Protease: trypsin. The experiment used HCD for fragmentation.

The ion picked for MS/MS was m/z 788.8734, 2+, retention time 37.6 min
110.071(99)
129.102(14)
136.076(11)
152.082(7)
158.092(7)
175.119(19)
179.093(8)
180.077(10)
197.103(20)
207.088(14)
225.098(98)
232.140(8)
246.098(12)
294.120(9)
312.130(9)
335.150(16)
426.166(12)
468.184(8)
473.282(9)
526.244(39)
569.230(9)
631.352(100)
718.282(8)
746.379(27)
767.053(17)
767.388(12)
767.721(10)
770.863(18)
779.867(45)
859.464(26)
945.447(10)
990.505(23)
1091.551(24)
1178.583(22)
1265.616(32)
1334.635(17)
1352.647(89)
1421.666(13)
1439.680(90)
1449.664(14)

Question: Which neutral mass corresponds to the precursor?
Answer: 1575.732 Da. Working: subtract the proton mass 1.00728 from the m/z, then multiply by 2.

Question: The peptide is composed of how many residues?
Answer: Number of residues: 16.

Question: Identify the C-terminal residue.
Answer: Arginine, i.e. R.

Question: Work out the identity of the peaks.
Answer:
- 175.119: y1
- 232.140: y2
- 473.282: y5
- 631.352: y7
- 746.379: y8
- 859.464: y9
- 990.505: y10
- 1091.551: y11
- 1178.583: y12
- 1265.616: y13
- 1352.647: y14
- 1439.680: y15
- 225.098: b2
- 312.130: b3
- 718.282: b7
- 158.092: y1-17
- 1334.635: y14-18
- 1421.666: y15-18
- 207.088: b2-18
- 294.120: b3-18
- 468.184: b5-18
- 569.230: b6-18
- 197.103: a2
- 779.867: precursor-18^2
- 110.071: imm(H)

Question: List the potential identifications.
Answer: HSSSSTMLDGTGALGR
Certainty: 0.99

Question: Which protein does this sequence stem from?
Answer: Membrane-associated phosphatidylinositol transfer protein 2 (PITPNM2, Q9BZ72), residues 699 to 714.

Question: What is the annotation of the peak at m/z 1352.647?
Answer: m/z 1352.647 is labelled y14, which refers to the last 14 residues (SSSTMLDGTGALGR), charge 1+.